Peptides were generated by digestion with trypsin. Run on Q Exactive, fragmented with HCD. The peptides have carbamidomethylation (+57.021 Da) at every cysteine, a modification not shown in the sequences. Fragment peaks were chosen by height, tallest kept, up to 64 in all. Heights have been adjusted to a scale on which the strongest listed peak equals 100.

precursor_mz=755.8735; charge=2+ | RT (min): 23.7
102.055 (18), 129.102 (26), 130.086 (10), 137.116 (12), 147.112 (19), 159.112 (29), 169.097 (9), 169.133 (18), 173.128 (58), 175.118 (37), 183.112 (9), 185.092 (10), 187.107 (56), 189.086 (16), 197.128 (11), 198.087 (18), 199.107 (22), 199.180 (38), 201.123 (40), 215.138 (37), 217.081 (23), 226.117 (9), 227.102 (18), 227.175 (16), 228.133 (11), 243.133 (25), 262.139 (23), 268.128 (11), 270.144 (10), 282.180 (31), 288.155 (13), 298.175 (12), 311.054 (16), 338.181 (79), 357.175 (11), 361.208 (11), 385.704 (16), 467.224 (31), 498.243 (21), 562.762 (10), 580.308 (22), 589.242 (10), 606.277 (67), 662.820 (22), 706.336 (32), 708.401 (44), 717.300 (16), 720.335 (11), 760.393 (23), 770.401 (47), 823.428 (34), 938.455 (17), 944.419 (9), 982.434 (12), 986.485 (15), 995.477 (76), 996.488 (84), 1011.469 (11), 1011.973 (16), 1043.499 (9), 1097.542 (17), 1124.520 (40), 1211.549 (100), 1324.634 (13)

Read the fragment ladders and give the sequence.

The precursor ion at m/z 755.8735 carries charge 2+, so its neutral mass is 1509.732 Da.

The y ladder begins at 19.018 (water plus a proton) and is read from the C-terminus:
y1 175.118: +156.100 = R
y2 338.181: +163.063 = Y
y3 467.224: +129.043 = E
y4 580.308: +113.084 = L/I
y5 708.401: +128.093 = K
y6 823.428: +115.027 = D
y7 938.455: +115.027 = D
y8 995.477: +57.022 = G
y9 1124.520: +129.043 = E
y10 1211.549: +87.029 = S
y11 1324.634: +113.085 = L/I
Gap from the last y ion to MH+: 186.11 = a gap that may be S + V (this step gives no order)

That gives {186.11}LSEGDDKLEYR; these steps do not settle the rest. L = Leu or Ile.

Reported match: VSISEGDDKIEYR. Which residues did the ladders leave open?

186.11 = VS (calculated 186.100)
Total: 1509.731 Da calculated, 1509.732 Da from the precursor.

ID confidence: 99%
Peak annotations:
immonium E: 102.055
a2: 159.112
b2-H2O: 169.097
int SI-CO: 173.128
y1: 175.118
int SI-H2O: 183.112
b2: 187.107
int SE-CO: 189.086
int SI: 201.123
int IE-CO: 215.138
int SE: 217.081
int IE: 243.133
int SIS-H2O: 270.144
b3-H2O: 282.180
int SIS: 288.155
y2: 338.181
y3: 467.224
y8++: 498.243
y9++: 562.762
y4: 580.308
y10++: 606.277
y11++: 662.820
y12++: 706.336
y5: 708.401
y6: 823.428
y7: 938.455
y8: 995.477
y8 isotope: 996.488
y9: 1124.520
y10: 1211.549
y11: 1324.634